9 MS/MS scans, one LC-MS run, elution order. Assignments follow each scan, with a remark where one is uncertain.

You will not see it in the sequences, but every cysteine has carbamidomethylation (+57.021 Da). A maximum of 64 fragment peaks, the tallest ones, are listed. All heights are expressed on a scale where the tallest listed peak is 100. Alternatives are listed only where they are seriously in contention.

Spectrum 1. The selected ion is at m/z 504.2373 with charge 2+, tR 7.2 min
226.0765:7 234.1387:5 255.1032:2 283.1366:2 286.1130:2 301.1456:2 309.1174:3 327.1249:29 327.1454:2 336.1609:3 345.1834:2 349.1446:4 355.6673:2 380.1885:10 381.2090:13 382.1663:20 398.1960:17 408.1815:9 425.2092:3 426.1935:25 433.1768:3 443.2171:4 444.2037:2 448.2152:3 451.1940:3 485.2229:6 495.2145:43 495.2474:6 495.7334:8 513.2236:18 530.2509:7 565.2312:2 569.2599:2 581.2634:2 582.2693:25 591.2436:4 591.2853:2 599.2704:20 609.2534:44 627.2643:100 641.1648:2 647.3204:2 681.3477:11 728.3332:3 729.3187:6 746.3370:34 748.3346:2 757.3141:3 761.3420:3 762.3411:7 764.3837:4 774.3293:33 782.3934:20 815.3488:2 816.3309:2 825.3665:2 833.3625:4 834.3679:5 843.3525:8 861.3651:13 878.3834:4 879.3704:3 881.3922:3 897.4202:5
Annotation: nothing assigned
ID: no confident match

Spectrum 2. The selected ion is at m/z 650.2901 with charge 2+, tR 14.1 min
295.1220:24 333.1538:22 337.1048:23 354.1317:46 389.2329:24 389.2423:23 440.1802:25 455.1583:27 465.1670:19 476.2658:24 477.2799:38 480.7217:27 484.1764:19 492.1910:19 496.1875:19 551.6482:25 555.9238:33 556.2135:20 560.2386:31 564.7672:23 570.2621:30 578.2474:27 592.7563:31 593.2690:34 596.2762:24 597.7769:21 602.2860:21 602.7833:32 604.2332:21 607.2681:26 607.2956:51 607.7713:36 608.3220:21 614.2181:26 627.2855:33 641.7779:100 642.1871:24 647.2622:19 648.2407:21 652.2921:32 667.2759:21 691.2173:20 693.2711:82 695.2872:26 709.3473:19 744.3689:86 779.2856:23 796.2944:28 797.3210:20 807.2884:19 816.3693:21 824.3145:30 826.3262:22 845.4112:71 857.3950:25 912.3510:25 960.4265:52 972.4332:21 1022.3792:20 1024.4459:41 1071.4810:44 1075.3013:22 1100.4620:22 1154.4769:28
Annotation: 389.2423 y3 +LEK | 476.2658 y4 +S | 607.2956 y5 +M | 744.3689 y6 +H | 845.4112 y7 +T | 960.4265 y8 +D | 480.7217 y8^2 | 556.2135 b5 | 693.2711 b6 +H | 824.3145 b7 +M | 1024.4459 b9 +SL | 1071.4810 y9-18 | 593.2690 y10-17^2 | 807.2884 b7-17 | 641.7779 parent-17^2
ID: N[Ammonia-loss]LEDTHMSLEK (weak)

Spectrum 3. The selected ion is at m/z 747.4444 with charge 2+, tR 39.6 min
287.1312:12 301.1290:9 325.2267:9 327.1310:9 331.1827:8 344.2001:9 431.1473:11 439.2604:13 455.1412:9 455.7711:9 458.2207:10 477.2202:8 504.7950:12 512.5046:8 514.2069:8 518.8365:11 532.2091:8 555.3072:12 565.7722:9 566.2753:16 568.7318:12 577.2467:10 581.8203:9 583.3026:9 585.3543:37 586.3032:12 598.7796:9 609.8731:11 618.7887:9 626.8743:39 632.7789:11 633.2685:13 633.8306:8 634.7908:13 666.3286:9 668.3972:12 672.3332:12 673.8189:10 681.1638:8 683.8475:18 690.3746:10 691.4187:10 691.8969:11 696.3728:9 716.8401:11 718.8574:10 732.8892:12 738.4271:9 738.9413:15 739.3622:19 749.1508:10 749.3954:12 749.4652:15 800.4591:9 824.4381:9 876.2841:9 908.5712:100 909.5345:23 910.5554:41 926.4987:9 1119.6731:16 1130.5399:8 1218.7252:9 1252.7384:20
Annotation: 585.3543 y5 | 908.5712 y8 +PII | 518.8365 y9^2 +K | 1252.7384 y11 +TD | 626.8743 y11^2 | 458.2207 b4 | 909.5345 b8 | 1119.6731 b10 +PL | 1218.7252 b11 +V | 609.8731 b11^2
ID: LQTDKPIIPLVEK (very strong)
Chemical formula: C69H120N16O20 | Error: -8.2 ppm | Termini: one end was not made by the enzyme

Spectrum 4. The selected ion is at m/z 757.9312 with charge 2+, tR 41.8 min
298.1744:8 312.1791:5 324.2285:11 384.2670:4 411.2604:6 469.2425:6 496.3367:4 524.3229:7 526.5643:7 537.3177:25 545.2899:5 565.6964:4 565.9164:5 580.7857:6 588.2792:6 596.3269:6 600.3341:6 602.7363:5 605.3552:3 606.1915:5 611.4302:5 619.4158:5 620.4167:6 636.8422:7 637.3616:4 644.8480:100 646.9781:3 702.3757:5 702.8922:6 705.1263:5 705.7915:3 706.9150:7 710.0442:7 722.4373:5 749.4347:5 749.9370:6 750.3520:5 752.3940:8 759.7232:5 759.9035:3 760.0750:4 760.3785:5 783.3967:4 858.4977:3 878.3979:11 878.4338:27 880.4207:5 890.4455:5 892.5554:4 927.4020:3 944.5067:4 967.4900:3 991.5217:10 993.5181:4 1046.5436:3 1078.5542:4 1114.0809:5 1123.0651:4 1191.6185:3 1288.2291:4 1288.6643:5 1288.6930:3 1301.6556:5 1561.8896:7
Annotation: 537.3177 y4 | 878.4338 y7 +PED | 991.5217 y8 +L | 1078.5542 y9 +S | 1191.6185 y10 +I | 596.3269 y10^2 | 1288.6930 y11 +P | 644.8480 y11^2 | 324.2285 b3 +IIP | 619.4158 b6-18 | 749.4347 parent-17^2 | 298.1744 internal-PIS | 749.9370 parent-17^2 isotope
ID: IIPISLPEDHRPK (very strong)
Chemical formula: C69H115N19O19 | Error: -9.1 ppm | Termini: one end was not made by the enzyme

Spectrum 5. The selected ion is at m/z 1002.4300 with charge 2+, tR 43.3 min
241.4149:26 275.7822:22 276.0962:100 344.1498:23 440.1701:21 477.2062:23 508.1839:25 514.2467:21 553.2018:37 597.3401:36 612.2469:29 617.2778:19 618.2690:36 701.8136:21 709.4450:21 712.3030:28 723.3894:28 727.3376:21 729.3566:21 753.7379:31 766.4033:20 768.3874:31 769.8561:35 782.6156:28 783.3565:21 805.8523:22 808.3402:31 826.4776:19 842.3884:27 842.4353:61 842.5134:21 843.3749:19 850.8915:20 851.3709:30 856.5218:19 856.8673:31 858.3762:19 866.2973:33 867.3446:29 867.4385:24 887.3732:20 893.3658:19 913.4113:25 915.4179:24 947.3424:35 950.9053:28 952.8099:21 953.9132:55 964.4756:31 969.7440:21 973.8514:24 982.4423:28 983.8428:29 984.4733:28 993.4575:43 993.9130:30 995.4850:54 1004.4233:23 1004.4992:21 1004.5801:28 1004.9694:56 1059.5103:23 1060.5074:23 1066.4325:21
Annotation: 276.0962 y2 +PC | 553.2018 y4 +NY | 729.3566 b6 | 842.4353 b7 +L | 783.3565 b13^2 | 913.4113 b15^2 +YP | 993.9130 parent-17^2
ID: TEKPCLLSEYTENYPC (weak)

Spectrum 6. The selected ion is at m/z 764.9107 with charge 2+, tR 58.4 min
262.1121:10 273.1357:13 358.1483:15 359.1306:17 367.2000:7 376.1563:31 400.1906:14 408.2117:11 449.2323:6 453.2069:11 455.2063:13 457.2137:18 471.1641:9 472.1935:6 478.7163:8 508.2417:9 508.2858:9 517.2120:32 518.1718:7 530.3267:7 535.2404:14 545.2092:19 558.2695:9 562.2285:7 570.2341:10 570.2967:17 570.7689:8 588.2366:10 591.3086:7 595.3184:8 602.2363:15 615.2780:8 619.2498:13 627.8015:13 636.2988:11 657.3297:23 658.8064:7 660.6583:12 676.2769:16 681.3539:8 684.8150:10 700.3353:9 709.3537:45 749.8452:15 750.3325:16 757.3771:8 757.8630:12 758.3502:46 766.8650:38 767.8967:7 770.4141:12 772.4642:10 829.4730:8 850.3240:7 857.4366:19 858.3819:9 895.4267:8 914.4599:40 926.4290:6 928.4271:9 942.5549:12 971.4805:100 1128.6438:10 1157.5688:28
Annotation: 530.3267 y4 | 772.4642 y6 +EL | 829.4730 y7 +G | 942.5549 y8 +L | 700.3353 b7 | 757.3771 b8 +G | 455.2063 b5-18 | 570.2341 b6-17
ID: GNMVANLGELAK[Carbamyl]LR (very weak)

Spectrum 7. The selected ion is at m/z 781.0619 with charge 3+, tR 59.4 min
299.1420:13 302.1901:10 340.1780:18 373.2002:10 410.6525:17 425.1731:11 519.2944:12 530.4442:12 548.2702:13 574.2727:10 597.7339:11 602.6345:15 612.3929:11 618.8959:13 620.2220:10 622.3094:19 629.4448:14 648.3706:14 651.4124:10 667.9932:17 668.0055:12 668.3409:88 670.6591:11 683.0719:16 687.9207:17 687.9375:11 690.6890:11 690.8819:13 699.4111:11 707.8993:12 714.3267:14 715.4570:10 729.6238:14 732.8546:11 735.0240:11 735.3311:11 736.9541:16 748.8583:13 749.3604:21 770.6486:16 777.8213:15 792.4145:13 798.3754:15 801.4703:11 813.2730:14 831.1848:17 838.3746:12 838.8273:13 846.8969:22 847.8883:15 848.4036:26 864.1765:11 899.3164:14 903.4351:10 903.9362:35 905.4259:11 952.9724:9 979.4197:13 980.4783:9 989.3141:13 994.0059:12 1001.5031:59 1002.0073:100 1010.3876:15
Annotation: 622.3094 y5 | 792.4145 y7 +GI | 980.4783 y9 +MG | 798.3754 y14^2 | 846.8969 y15^2 +P | 903.4351 y16^2 +L | 952.9724 y17^2 +V | 1001.5031 y18^2 +P | 668.0055 y18^3 | 340.1780 b3 +EPI | 838.3746 y15-17^2 | 1002.0073 y18^2 isotope
ID: EPIPVLPTVHYN[Deamidated]MGGIPTNYK (strong)
Chemical formula: C108H165N25O31S | Error: -7.9 ppm

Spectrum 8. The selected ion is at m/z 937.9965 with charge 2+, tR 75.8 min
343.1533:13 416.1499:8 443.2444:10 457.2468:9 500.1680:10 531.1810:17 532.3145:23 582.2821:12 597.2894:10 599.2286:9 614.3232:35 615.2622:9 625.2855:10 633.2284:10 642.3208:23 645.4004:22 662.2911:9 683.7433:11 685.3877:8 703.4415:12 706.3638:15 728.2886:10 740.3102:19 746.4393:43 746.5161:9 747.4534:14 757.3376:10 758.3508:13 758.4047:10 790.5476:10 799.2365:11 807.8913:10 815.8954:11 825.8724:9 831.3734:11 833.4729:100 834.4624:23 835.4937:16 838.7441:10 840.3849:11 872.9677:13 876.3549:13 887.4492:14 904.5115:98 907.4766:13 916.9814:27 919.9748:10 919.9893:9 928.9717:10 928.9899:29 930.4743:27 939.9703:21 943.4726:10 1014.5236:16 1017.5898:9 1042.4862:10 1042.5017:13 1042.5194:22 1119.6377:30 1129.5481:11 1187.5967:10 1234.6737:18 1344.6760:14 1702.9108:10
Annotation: 532.3145 y4 | 645.4004 y5 +L | 746.4393 y6 +T | 833.4729 y7 +S | 904.5115 y8 +A | 1017.5898 y9 +L | 642.3208 b5 | 757.3376 b6 +D | 1042.5194 b9 +TLA | 1129.5481 b10 +S | 758.4047 y13-18^2 | 815.8954 y14-18^2 | 625.2855 b5-17 | 740.3102 b6-17 | 840.3849 b7-18 | 614.3232 a5 | 928.9899 parent-18^2 | 416.1499 internal-DNW | 531.1810 internal-DNWD
ID: LLDNWDTLASTLSK[Carbamyl]VR (strong)
Chemical formula: C82H135N23O27 | Error: -6.0 ppm

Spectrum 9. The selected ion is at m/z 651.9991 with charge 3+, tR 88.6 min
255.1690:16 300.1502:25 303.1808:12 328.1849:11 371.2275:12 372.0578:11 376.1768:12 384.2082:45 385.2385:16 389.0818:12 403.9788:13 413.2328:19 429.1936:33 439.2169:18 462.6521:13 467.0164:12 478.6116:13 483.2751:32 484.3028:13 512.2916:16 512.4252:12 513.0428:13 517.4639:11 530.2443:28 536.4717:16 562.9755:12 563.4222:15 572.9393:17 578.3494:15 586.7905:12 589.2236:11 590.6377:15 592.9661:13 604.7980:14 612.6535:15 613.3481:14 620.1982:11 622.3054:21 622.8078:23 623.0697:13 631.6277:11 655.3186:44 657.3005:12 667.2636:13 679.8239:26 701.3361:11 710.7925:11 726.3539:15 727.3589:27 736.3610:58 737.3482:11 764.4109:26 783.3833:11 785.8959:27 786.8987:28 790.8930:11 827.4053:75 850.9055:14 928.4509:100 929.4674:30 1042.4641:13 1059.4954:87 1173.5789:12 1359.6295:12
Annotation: 303.1808 y2 +QR | 655.3186 y5 +QSH | 726.3539 y6 +A | 827.4053 y7 +T | 928.4509 y8 +T | 1059.4954 y9 +M | 530.2443 y9^2 | 586.7905 y10^2 +I | 622.3054 y11^2 +A | 679.8239 y12^2 +D | 736.3610 y13^2 +I | 785.8959 y14^2 +V | 255.1690 b2 +[Formyl]-II | 384.2082 b3 +E | 483.2751 b4 +V | 1042.4641 y9-17 | 727.3589 y13-18^2 | 578.3494 b5-18 | 764.4109 b7-18 | 300.1502 internal-IDA | 328.1849 internal-VID | 413.2328 internal-IDAI | 622.8078 y11^2 isotope
ID: [Formyl]-IIEVIDAIMTTAQSHQR (moderate)

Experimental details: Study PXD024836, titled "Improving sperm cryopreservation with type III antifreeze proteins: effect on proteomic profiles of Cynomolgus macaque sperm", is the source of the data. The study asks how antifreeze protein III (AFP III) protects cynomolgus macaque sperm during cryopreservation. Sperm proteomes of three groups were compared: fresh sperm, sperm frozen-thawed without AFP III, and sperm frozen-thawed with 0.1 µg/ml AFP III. The sample: organism: Macaca fascicularis; material: sperm. Enzyme used for proteolysis: trypsin. Data acquired on timsTOF Pro.